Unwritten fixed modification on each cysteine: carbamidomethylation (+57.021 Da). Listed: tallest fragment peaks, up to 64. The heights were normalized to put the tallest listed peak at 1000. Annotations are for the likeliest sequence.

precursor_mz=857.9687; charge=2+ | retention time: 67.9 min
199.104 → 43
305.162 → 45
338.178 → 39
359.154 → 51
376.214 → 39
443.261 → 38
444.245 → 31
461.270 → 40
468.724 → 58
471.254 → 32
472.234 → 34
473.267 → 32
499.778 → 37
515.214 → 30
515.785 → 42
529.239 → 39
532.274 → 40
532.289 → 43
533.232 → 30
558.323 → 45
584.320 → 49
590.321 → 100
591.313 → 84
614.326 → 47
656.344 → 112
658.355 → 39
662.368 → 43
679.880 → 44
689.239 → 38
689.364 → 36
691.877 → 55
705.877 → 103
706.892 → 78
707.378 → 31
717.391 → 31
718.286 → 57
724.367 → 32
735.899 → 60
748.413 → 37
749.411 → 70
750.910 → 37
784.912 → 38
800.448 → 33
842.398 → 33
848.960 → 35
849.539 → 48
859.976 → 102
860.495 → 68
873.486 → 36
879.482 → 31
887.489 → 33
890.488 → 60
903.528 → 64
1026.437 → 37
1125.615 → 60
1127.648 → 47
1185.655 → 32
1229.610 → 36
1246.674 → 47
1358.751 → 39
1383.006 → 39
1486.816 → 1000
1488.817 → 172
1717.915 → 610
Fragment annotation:
461.27 y5
1486.82 y13
532.29 b4
1125.62 b9
656.34 b11^2 +EG
705.88 b12^2 +V
784.91 b14^2 +SA
443.26 y5-H2O
444.25 y5-NH3
848.96 precursor-H2O^2
ID: IDFRPFIHVEGVSAK [99%]
Modifications: none; Precursor mass error: +1.5 ppm; Share of listed intensity explained: 32%; Cleavages seen: 7 of 14; Precursor neutral mass: 1713.923 Da

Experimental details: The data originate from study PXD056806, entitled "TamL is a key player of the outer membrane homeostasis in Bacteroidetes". Organism: Flavobacterium johnsoniae. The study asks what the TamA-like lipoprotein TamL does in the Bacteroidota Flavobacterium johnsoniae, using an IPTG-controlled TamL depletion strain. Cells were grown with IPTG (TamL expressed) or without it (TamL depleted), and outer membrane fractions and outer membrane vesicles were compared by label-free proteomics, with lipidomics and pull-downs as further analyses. Outer membrane or OMV proteins digested by FASP with trypsin; nanoLC (C18 Aurora 25 cm, 60 min gradient) on timsTOF Pro with DDA-PASEF. The sample: medium: CYE medium. Digestion: trypsin. Spectrometer: timsTOF Pro.